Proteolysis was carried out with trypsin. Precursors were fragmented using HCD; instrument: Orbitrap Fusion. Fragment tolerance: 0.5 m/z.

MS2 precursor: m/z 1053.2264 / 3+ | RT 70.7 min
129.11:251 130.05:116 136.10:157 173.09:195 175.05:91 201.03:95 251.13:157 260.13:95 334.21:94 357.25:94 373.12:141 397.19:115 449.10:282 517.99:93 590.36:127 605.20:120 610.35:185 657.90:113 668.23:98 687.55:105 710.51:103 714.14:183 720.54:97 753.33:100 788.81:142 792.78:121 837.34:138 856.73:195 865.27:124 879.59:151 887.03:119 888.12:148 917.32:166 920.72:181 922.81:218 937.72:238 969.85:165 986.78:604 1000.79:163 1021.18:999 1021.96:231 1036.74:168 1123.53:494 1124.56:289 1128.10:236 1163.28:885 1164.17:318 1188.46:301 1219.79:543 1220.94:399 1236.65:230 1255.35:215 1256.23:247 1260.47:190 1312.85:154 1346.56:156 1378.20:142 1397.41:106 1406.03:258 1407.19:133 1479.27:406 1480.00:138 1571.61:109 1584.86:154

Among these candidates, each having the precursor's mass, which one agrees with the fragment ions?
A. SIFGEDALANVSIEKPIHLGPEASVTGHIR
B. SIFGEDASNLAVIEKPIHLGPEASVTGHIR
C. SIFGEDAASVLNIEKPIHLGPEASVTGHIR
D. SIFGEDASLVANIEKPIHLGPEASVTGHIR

Candidate A, SIFGEDALANVSIEKPIHLGPEASVTGHIR. In terms of matched b and y ions, the counts are 18 for A, 15 for B, 15 for C and 15 for D.

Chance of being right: 0.99
Peak identities:
| m/z | ion |
|---|---|
| 175.05 | y1 |
| 1123.53 | y11 |
| 1236.65 | y12 |
| 687.55 | y13^2 |
| 792.78 | y15^2 |
| 856.73 | y16^2 |
| 1021.18 | y19^2 |
| 714.14 | y20^3 |
| 1128.10 | y21^2 |
| 1163.28 | y22^2 |
| 1219.79 | y23^2 |
| 1255.35 | y24^2 |
| 837.34 | y24^3 |
| 1312.85 | y25^2 |
| 1406.03 | y27^2 |
| 937.72 | y27^3 |
| 1479.27 | y28^2 |
| 986.78 | y28^3 |
| 201.03 | b2 |
| 173.09 | a2 |
| 1124.56 | y11 iso1 |